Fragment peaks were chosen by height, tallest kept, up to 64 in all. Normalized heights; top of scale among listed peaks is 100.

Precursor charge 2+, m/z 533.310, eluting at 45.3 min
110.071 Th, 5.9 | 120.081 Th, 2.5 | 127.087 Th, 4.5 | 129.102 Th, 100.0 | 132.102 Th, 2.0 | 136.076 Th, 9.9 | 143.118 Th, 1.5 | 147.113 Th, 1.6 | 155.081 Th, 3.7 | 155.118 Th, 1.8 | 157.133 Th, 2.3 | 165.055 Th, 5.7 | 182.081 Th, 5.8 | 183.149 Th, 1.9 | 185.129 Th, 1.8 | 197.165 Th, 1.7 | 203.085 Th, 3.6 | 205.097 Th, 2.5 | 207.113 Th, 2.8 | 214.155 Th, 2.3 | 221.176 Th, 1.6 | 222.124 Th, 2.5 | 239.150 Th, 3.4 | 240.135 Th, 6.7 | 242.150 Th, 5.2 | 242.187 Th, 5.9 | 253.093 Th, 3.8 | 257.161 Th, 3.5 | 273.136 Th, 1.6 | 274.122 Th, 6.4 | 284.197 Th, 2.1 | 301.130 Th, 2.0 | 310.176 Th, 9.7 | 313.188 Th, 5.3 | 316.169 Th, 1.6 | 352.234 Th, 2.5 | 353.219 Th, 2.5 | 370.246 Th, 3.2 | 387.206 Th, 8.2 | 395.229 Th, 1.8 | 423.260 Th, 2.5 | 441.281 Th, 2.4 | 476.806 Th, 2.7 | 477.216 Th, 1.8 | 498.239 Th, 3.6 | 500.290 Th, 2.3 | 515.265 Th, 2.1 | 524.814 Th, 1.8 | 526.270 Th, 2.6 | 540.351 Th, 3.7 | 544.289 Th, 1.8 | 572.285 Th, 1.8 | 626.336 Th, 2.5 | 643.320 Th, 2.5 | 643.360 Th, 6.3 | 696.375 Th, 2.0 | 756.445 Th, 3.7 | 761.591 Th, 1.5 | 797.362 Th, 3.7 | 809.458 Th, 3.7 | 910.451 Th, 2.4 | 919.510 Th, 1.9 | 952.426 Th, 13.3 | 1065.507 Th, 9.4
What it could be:
1) KQLAVCLKY (99%)
Mods: none
Calculated monoisotopic mass: 1064.6052 Da
Backbone bonds with an ion: 7 of 8
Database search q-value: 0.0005
Protein's organism: Homo sapiens
Labelled peaks:
* 182.081 = y1 +Y
* 310.176 = y2 +K
* 423.260 = y3 +L
* 526.270 = y4 +C
* 696.375 = y6 +AV
* 809.458 = y7 +L
* 257.161 = b2 +KQ
* 370.246 = b3 +L
* 441.281 = b4 +A
* 540.351 = b5 +V
* 643.360 = b6 +C
* 756.445 = b7 +L
* 239.150 = b2-H2O
* 240.135 = b2-NH3
* 352.234 = b3-H2O
* 353.219 = b3-NH3
* 626.336 = b6-NH3
* 274.122 = internal AVC
* 284.197 = internal LAV
* 313.188 = internal QLA
* 316.169 = internal VCL
* 387.206 = internal LAVC
* 136.076 = immonium Y

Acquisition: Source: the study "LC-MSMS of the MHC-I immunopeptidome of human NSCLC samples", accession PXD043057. Biological source: Homo sapiens. Enzyme: none (no digestion step). Acquired on orbitrap.